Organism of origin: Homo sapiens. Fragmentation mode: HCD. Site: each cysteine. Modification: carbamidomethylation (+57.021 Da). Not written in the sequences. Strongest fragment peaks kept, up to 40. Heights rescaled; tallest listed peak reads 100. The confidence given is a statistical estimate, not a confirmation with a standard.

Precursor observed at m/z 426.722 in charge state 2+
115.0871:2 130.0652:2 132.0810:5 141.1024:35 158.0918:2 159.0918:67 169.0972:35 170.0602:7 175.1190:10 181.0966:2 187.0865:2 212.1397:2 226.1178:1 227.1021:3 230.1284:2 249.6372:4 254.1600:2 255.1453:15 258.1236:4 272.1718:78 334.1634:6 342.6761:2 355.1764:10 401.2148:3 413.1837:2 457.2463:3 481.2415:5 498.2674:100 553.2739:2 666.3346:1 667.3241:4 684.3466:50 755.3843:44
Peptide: PAWPEPR (near certain)
Modifications: none | Molecular formula: C40H57N11O10 | Share of listed intensity explained: 95% | Protein's organism: Homo sapiens | Precursor neutral mass: 851.429 Da | Order not shown by the fragments: none
Fragment ions: {"a2": 141.1024, "y1-17": 158.0918, "imm(W)": 159.0918, "b2": 169.0972, "y1": 175.1190, "int PE": 227.1021, "int AW-28": 230.1284, "y4^2": 249.6372, "y2-18": 254.1600, "y2-17": 255.1453, "int AW": 258.1236, "y2": 272.1718, "y5-17^2": 334.1634, "y5^2": 342.6761, "b3": 355.1764, "y3": 401.2148, "int WPE": 413.1837, "y4-17": 481.2415, "y4": 498.2674, "y5-18": 666.3346, "y5-17": 667.3241, "y5": 684.3466, "y6": 755.3843}